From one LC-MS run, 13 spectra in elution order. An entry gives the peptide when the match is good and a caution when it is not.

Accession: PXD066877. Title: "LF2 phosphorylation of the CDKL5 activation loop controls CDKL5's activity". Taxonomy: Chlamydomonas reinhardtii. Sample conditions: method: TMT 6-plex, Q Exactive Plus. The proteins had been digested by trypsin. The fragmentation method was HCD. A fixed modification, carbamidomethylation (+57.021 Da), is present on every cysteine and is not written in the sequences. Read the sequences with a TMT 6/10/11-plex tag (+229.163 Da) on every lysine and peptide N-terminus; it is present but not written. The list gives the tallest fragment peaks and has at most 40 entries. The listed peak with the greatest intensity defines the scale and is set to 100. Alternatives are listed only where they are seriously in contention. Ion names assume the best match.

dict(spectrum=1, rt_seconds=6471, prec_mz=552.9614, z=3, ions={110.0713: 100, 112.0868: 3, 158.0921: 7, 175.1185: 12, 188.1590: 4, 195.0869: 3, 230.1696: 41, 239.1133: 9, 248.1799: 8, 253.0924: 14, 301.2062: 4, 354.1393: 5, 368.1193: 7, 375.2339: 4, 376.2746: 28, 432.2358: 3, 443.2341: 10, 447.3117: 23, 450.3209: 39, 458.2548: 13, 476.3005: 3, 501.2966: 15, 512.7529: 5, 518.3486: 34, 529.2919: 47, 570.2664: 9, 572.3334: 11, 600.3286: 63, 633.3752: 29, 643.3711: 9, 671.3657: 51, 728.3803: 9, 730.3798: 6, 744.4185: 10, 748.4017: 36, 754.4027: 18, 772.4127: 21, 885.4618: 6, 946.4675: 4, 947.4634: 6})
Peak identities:
- 376.2746: y(1)
- 447.3117: y(2)
- 518.3486: y(3)
- 633.3752: y(4)
- 748.4017: y(5)
- 885.4618: y(6)
- 443.2341: y(6)++
- 458.2548: b(4)
- 529.2919: b(5)
- 600.3286: b(6)
- 671.3657: b(7)
- 772.4127: b(8)
- 512.7529: b(10)++
- 570.2664: b(11)++
- 754.4027: b(8)-H2O
- 501.2966: a(5)
- 572.3334: a(6)
- 643.3711: a(7)
- 744.4185: a(8)
- 239.1133: int(TH)
- 253.0924: int(HD)
- 354.1393: int(THD)
- 368.1193: int(HDD)
- 110.0713: immonium H
- 230.1696: whole tag
Top hit: GGGGAAATHDDAAK
Conf.: 99%
Alternatives: none in contention

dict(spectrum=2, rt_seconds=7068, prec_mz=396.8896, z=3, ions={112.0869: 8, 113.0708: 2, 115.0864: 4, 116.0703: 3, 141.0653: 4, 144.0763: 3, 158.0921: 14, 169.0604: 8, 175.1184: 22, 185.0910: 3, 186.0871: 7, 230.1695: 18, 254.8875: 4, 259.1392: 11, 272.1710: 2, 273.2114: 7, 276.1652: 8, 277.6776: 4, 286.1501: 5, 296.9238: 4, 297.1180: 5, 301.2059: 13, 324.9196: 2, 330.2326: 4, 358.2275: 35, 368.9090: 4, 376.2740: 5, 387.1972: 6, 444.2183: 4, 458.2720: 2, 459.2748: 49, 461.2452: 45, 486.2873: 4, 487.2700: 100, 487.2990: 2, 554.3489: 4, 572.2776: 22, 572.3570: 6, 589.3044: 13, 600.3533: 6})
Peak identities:
- 175.1184: y(1)
- 276.1652: y(2)
- 461.2452: y(4)
- 589.3044: y(5)
- 301.2059: b(1)
- 358.2275: b(2)
- 487.2700: b(3)
- 600.3533: b(4)
- 158.0921: y(1)-NH3
- 259.1392: y(2)-NH3
- 387.1972: y(3)-NH3
- 444.2183: y(4)-NH3
- 572.2776: y(5)-NH3
- 286.1501: y(5)-H2O++
- 273.2114: a(1)
- 330.2326: a(2)
- 459.2748: a(3)
- 572.3570: a(4)
- 186.0871: int(QG)
- 112.0869: immonium R-NH3
- 230.1695: whole tag
Top hit: AGEIQGQTR
Conf.: 99%
Alternatives: none in contention

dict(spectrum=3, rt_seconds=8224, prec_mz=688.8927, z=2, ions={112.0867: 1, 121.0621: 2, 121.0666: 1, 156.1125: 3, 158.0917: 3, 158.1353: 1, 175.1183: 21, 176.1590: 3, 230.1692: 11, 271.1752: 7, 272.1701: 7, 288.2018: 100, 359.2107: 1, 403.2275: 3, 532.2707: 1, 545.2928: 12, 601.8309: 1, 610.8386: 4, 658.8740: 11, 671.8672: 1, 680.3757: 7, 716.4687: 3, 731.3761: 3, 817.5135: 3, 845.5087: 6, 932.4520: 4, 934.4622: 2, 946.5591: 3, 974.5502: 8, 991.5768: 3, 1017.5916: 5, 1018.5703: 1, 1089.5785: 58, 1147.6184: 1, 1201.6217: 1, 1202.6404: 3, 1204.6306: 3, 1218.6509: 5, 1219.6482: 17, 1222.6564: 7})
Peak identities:
- 175.1183: y(1)
- 288.2018: y(2)
- 403.2275: y(3)
- 532.2707: y(4)
- 1018.5703: y(6)
- 359.2107: b(1)
- 716.4687: b(2)
- 845.5087: b(3)
- 974.5502: b(4)
- 1089.5785: b(5)
- 545.2928: b(5)++
- 601.8309: b(6)++
- 158.0917: y(1)-NH3
- 271.1752: y(2)-NH3
- 817.5135: a(3)
- 946.5591: a(4)
- 680.3757: p-NH3++
- 731.3761: int(KEED)
- 112.0867: immonium R-NH3
- 230.1692: whole tag
Top hit: EKEEDLR
Conf.: 99%
Alternatives: none in contention

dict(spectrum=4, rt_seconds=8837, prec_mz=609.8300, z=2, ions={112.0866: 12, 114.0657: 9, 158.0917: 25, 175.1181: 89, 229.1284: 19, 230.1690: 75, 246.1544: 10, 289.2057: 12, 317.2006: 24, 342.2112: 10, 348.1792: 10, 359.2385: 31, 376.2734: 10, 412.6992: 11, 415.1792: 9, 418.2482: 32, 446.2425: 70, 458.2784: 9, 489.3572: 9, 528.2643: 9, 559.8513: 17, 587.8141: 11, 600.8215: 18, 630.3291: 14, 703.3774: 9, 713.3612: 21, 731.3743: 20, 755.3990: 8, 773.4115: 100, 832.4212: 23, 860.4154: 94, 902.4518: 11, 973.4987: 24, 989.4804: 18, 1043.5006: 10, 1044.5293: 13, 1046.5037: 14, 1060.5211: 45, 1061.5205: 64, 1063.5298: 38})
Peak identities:
- 175.1181: y(1)
- 246.1544: y(2)
- 359.2385: y(3)
- 773.4115: y(7)
- 902.4518: y(8)
- 317.2006: b(1)
- 446.2425: b(2)
- 630.3291: b(4)
- 731.3743: b(5)
- 860.4154: b(6)
- 973.4987: b(7)
- 1044.5293: b(8)
- 158.0917: y(1)-NH3
- 229.1284: y(2)-NH3
- 342.2112: y(3)-NH3
- 755.3990: y(7)-H2O
- 713.3612: b(5)-H2O
- 289.2057: a(1)
- 418.2482: a(2)
- 703.3774: a(5)
- 832.4212: a(6)
- 600.8215: p-H2O++
- 415.1792: int(EPST)
- 528.2643: int(PSTEL)
- 112.0866: immonium R-NH3
- 230.1690: whole tag
Top hit: SEPSTELAR
Conf.: 99%
Alternatives: none in contention

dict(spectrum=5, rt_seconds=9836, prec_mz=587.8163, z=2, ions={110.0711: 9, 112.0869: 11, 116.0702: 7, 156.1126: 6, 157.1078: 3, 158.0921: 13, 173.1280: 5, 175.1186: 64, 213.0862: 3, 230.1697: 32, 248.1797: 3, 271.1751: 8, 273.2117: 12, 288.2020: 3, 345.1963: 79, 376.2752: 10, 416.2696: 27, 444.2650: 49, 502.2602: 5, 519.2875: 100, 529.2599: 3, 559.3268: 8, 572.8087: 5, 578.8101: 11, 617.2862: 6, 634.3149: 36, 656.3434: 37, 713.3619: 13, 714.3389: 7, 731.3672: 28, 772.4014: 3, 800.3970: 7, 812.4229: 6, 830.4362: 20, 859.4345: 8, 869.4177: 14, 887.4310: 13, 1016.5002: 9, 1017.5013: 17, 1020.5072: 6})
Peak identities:
- 175.1186: y(1)
- 288.2020: y(2)
- 519.2875: y(5)
- 634.3149: y(6)
- 731.3672: y(7)
- 830.4362: y(8)
- 345.1963: b(1)
- 444.2650: b(2)
- 656.3434: b(4)
- 713.3619: b(5)
- 800.3970: b(6)
- 887.4310: b(7)
- 157.1078: y(1)-H2O
- 158.0921: y(1)-NH3
- 271.1751: y(2)-NH3
- 502.2602: y(5)-NH3
- 617.2862: y(6)-NH3
- 714.3389: y(7)-NH3
- 812.4229: y(8)-H2O
- 869.4177: b(7)-H2O
- 416.2696: a(2)
- 772.4014: a(6)
- 859.4345: a(7)
- 578.8101: p-H2O++
- 213.0862: int(PD)
- 112.0869: immonium R-NH3
- 230.1697: whole tag
Top hit: DVPDGSSIR
Conf.: 99%
Alternatives: none in contention

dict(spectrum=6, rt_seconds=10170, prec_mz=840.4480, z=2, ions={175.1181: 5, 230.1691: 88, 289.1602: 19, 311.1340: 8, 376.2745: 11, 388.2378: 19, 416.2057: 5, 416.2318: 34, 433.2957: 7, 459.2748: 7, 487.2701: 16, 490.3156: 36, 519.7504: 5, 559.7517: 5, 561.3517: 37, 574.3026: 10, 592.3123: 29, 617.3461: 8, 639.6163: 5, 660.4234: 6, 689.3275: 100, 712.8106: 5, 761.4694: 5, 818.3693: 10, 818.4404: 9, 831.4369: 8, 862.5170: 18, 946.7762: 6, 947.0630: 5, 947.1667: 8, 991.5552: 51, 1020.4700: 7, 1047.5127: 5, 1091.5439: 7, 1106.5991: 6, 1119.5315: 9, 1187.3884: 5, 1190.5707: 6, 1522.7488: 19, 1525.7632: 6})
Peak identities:
- 376.2745: y(1)
- 433.2957: y(2)
- 490.3156: y(3)
- 561.3517: y(4)
- 660.4234: y(5)
- 761.4694: y(6)
- 862.5170: y(7)
- 991.5552: y(8)
- 416.2318: b(2)
- 487.2701: b(3)
- 574.3026: b(4)
- 689.3275: b(5)
- 818.3693: b(6)
- 1020.4700: b(8)
- 1119.5315: b(9)
- 1190.5707: b(10)
- 388.2378: a(2)
- 459.2748: a(3)
- 1091.5439: a(9)
- 831.4369: p-H2O++
- 230.1691: whole tag
Top hit: GEASDETTVAGGK
Conf.: 99%
Alternatives: none in contention

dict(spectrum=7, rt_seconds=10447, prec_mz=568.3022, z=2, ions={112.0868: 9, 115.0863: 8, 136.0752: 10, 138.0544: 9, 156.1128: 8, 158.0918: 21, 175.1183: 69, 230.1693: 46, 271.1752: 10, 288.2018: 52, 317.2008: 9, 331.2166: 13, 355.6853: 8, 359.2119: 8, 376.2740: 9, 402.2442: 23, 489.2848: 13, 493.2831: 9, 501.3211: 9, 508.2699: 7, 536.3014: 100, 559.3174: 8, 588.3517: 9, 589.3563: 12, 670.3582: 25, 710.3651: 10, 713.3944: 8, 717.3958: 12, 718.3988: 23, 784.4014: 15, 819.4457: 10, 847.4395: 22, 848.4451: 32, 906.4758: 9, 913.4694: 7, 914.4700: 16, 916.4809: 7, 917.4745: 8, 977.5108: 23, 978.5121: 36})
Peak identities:
- 175.1183: y(1)
- 288.2018: y(2)
- 402.2442: y(3)
- 359.2119: b(1)
- 158.0918: y(1)-NH3
- 271.1752: y(2)-NH3
- 713.3944: y(6)-CH4SO
- 670.3582: b(4)-CH4SO
- 784.4014: b(5)-CH4SO
- 331.2166: a(1)
- 536.3014: p-CH4SO++
- 112.0868: immonium R-NH3
- 230.1693: whole tag
Top hit: EM(ox)IDNLR
Conf.: 60%
Alternatives: none of these (prob. 40%)

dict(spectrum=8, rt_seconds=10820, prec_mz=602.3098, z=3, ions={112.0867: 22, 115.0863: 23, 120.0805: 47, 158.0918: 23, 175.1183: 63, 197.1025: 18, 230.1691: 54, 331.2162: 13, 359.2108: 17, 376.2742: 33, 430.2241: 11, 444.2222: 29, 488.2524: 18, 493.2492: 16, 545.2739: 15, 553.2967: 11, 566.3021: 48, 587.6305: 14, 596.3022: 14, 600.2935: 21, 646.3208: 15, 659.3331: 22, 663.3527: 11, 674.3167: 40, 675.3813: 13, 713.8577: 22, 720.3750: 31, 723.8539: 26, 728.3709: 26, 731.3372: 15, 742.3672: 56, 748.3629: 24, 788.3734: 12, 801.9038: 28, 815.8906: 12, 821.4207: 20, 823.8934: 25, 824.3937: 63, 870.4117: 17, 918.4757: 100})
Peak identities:
- 175.1183: y(1)
- 493.2492: y(5)
- 663.3527: y(7)
- 720.3750: y(8)
- 821.4207: y(9)
- 918.4757: y(10)
- 566.3021: y(12)++
- 659.3331: y(14)++
- 723.8539: y(15)++
- 359.2108: b(1)
- 488.2524: b(2)
- 545.2739: b(3)
- 674.3167: b(4)
- 731.3372: b(5)
- 444.2222: b(6)++
- 600.2935: b(10)++
- 713.8577: b(13)++
- 742.3672: b(14)++
- 158.0918: y(1)-NH3
- 646.3208: y(7)-NH3
- 870.4117: b(6)-NH3
- 331.2162: a(1)
- 596.3022: p-H2O+++
- 112.0867: immonium R-NH3
- 120.0805: immonium F
- 230.1691: whole tag
Top hit: EEGEGRPTGGLGGGFR
Conf.: 99%
Alternatives: none in contention

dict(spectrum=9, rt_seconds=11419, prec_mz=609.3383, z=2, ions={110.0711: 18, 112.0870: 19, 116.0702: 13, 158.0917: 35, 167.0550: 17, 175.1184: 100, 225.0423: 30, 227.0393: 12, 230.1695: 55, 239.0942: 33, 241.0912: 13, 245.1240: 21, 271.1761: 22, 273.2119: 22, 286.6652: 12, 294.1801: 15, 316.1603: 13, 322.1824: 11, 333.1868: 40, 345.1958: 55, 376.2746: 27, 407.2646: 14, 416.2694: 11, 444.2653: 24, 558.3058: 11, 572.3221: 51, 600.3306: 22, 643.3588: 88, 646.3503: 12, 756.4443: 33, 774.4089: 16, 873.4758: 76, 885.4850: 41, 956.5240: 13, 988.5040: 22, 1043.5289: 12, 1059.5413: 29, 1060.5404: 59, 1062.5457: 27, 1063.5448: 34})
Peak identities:
- 175.1184: y(1)
- 333.1868: y(3)
- 646.3503: y(6)
- 774.4089: y(7)
- 873.4758: y(8)
- 345.1958: b(1)
- 444.2653: b(2)
- 572.3221: b(3)
- 643.3588: b(4)
- 756.4443: b(5)
- 885.4850: b(6)
- 956.5240: b(7)
- 158.0917: y(1)-NH3
- 245.1240: y(2)-NH3
- 316.1603: y(3)-NH3
- 416.2694: a(2)
- 600.3306: p-H2O++
- 112.0870: immonium R-NH3
- 230.1695: whole tag
Top hit: DVQALEASR
Conf.: 99%
Alternatives: none in contention

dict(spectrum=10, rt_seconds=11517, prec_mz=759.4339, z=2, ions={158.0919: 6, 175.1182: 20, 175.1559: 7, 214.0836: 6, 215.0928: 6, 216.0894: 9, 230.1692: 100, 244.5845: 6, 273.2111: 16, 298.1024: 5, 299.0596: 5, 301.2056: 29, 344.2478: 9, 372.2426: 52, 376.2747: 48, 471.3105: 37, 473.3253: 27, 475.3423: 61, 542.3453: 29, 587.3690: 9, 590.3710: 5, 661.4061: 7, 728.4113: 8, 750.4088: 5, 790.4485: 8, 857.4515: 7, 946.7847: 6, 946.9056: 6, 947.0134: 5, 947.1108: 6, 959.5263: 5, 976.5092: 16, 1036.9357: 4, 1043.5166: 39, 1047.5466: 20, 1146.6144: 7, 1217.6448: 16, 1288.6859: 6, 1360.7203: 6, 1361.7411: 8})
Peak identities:
- 376.2747: y(1)
- 475.3423: y(2)
- 590.3710: y(3)
- 661.4061: y(4)
- 790.4485: y(5)
- 976.5092: y(7)
- 1047.5466: y(8)
- 1146.6144: y(9)
- 1217.6448: y(10)
- 301.2056: b(1)
- 372.2426: b(2)
- 471.3105: b(3)
- 542.3453: b(4)
- 728.4113: b(6)
- 857.4515: b(7)
- 1043.5166: b(9)
- 273.2111: a(1)
- 344.2478: a(2)
- 230.1692: whole tag
Top hit: AAVAGEEADVK
Conf.: 99%
Alternatives: none in contention

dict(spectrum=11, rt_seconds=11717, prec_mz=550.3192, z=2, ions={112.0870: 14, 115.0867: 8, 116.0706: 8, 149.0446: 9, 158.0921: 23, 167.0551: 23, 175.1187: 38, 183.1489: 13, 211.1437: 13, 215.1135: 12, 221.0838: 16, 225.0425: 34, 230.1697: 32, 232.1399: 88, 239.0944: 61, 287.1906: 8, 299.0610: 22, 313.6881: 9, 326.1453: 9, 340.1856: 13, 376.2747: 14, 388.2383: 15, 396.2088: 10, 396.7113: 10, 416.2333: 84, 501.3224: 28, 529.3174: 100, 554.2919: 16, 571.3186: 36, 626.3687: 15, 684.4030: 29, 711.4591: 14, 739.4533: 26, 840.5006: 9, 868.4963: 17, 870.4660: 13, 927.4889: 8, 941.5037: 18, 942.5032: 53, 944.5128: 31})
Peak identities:
- 175.1187: y(1)
- 232.1399: y(2)
- 571.3186: y(5)
- 684.4030: y(6)
- 287.1906: b(1)
- 416.2333: b(2)
- 529.3174: b(3)
- 626.3687: b(4)
- 739.4533: b(5)
- 868.4963: b(6)
- 158.0921: y(1)-NH3
- 215.1135: y(2)-NH3
- 554.2919: y(5)-NH3
- 388.2383: a(2)
- 501.3224: a(3)
- 711.4591: a(5)
- 840.5006: a(6)
- 183.1489: int(IP-CO)
- 211.1437: int(IP)
- 340.1856: int(EIP)
- 112.0870: immonium R-NH3
- 230.1697: whole tag
Top hit: GEIPLEGR
Conf.: 99%
Alternatives: none in contention

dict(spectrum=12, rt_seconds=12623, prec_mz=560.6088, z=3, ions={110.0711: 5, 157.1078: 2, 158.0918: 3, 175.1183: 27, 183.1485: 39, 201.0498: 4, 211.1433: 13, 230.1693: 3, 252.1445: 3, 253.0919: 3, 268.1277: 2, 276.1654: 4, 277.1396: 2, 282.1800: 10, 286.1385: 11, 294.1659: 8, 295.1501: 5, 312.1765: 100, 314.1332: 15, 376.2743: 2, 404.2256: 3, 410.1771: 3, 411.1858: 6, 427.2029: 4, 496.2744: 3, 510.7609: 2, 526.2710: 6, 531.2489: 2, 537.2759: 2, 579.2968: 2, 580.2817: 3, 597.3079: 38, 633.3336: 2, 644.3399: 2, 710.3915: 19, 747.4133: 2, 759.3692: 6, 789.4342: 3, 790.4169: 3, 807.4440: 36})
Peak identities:
- 175.1183: y(1)
- 276.1654: y(2)
- 644.3399: b(4)
- 759.3692: b(5)
- 157.1078: y(1)-H2O
- 158.0918: y(1)-NH3
- 531.2489: y(5)-CH4SO
- 230.1693: whole tag
Top hit: VAEDDVNLGM(ox)DTR
Conf.: 90%
Alternatives: none in contention

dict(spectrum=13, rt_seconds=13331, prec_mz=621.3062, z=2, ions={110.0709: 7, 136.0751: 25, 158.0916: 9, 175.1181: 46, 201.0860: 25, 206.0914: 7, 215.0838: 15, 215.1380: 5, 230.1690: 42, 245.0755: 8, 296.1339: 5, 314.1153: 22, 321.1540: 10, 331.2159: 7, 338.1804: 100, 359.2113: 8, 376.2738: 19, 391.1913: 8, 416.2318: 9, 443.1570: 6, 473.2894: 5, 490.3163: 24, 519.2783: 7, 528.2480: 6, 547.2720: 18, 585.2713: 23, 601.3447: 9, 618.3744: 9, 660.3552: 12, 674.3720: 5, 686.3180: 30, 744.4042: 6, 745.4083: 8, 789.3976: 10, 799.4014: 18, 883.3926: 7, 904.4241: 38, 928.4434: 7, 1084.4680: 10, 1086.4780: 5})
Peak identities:
- 175.1181: y(1)
- 338.1804: y(2)
- 883.3926: y(7)
- 359.2113: b(1)
- 416.2318: b(2)
- 547.2720: b(3)
- 660.3552: b(4)
- 789.3976: b(5)
- 904.4241: b(6)
- 158.0916: y(1)-NH3
- 321.1540: y(2)-NH3
- 331.2159: a(1)
- 519.2783: a(3)
- 245.0755: int(ED)
- 136.0751: immonium Y
- 230.1690: whole tag
Top hit: EGMLEDYR
Conf.: 99%
Alternatives: none in contention